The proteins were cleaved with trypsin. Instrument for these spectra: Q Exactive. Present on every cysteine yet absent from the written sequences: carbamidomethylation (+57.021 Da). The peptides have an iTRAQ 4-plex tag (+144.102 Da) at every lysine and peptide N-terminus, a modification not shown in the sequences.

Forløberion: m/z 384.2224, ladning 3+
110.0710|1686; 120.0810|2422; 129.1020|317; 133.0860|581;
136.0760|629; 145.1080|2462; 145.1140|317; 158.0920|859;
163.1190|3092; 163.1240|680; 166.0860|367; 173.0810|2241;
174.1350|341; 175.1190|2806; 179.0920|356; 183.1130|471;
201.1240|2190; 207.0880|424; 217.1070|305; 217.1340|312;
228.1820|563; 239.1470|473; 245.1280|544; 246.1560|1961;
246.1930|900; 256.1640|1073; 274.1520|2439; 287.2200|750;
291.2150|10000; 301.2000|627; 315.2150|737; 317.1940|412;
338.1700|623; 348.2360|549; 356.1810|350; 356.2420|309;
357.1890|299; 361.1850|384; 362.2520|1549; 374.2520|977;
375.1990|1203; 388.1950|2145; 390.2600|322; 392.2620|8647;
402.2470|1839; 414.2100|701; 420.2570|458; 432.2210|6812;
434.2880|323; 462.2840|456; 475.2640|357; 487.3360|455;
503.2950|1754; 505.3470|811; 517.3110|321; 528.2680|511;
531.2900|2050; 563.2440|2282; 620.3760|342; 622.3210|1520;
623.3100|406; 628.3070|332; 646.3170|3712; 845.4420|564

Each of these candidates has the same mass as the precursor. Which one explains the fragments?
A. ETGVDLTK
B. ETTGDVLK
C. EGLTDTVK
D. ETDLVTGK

ETGVDLTK (A).

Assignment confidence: 0.99
Peak assignments: 145.1080 -> cleaved tag, 246.1560 -> a(1), 274.1520 -> b(1), 291.2150 -> y(1), 357.1890 -> b(2)-H2O, 374.2520 -> y(2)-H2O, 375.1990 -> b(2), 392.2620 -> y(2), 414.2100 -> b(3)-H2O, 432.2210 -> b(3), 487.3360 -> y(3)-H2O, 503.2950 -> a(4), 505.3470 -> y(3), 531.2900 -> b(4), 620.3760 -> y(4), 628.3070 -> b(5)-H2O, 646.3170 -> b(5)